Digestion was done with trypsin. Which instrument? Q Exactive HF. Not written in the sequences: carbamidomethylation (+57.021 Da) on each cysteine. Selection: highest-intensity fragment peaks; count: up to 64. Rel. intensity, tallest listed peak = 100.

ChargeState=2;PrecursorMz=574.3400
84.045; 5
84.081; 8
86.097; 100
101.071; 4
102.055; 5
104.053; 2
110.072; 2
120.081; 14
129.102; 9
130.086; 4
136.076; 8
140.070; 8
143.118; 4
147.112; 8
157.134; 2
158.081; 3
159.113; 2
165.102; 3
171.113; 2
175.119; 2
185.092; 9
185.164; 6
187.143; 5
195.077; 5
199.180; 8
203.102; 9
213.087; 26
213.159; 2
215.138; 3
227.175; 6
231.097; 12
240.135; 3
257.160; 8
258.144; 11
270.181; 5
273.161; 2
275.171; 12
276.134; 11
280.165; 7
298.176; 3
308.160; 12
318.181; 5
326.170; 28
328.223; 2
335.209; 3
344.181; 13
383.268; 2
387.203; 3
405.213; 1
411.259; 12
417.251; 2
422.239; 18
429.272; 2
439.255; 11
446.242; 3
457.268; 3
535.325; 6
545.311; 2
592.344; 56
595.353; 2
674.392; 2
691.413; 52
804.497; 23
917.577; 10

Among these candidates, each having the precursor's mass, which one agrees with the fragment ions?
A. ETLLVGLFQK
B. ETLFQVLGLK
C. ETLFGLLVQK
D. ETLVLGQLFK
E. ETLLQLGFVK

A = ETLLVGLFQK.

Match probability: 99%
Fragment assignments: 84.045 imm E-H2O, 84.081 imm K-NH3, 86.097 imm L/I, 101.071 imm Q, 102.055 a1, 120.081 imm F, 129.102 y1-H2O, 130.086 y1-NH3, 143.118 internal GL-CO, 147.112 y1, 171.113 internal GL, 185.164 internal LV-CO, 187.143 internal TL-CO, 199.180 internal LL-CO, 203.102 a2, 213.087 b2-H2O, 213.159 internal LV, 215.138 internal TL, 227.175 internal LL, 231.097 b2, 257.160 y2-H2O, 258.144 y2-NH3, 270.181 internal LVG, 275.171 y2, 276.134 internal FQ, 318.181 internal GLF, 326.170 b3-H2O, 328.223 internal TLL, 344.181 b3, 405.213 y3-NH3, 417.251 internal VGLF, 422.239 y3, 429.272 a4, 439.255 b4-H2O, 446.242 internal GLFQ, 457.268 b4, 535.325 y4, 592.344 y5, 674.392 y6-NH3, 691.413 y6, 804.497 y7, 917.577 y8